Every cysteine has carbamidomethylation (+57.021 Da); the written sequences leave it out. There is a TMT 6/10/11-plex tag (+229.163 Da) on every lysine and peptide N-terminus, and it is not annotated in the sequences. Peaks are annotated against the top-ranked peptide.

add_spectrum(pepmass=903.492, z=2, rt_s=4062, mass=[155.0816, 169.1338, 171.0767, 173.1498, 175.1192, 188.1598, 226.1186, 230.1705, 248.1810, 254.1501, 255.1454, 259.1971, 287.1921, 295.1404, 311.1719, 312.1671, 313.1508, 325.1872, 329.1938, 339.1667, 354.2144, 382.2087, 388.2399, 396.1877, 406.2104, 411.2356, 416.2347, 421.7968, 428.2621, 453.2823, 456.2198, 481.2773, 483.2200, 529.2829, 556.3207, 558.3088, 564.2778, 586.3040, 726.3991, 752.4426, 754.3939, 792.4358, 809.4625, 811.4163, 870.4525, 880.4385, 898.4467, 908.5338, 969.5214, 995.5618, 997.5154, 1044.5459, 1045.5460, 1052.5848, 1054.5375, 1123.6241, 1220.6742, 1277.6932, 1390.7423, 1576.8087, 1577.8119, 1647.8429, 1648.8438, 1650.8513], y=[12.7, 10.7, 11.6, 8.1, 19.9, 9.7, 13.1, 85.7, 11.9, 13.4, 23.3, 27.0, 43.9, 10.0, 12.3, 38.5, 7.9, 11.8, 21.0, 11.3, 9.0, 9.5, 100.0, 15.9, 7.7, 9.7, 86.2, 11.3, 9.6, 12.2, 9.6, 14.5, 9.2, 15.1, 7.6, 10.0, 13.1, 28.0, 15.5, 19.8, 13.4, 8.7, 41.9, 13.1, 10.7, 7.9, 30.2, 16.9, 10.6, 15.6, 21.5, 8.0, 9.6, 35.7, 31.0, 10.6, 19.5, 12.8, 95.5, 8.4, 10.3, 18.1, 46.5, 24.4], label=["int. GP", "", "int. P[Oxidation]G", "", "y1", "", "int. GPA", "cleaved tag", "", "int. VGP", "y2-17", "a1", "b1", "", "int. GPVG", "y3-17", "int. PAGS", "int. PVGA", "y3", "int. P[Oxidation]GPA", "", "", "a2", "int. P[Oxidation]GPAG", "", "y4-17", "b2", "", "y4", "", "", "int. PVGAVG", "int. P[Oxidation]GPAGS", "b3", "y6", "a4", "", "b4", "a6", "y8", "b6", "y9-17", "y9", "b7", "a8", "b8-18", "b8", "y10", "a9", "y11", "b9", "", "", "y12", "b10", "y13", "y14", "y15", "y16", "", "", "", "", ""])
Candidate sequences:
#1 GEP[Oxidation]GPAGSVGPVGAVGPR [probable]
Modifications: oxidation on P3
Molecular formula: C75[13C]4H129N22[15N]O25
Theoretical neutral mass: 1804.9635 Da
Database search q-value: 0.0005
From protein: Collagen alpha-2(I) chain (Col1a2, Q01149)
Position in protein: 985-1002
Taxon: Mus musculus
Neutral mass: 1804.969 Da

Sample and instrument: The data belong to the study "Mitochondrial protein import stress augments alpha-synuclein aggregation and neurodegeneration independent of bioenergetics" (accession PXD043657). Origin (species): Mus musculus. Digestion enzyme: trypsin. Instrument for these spectra: Orbitrap Fusion Lumos.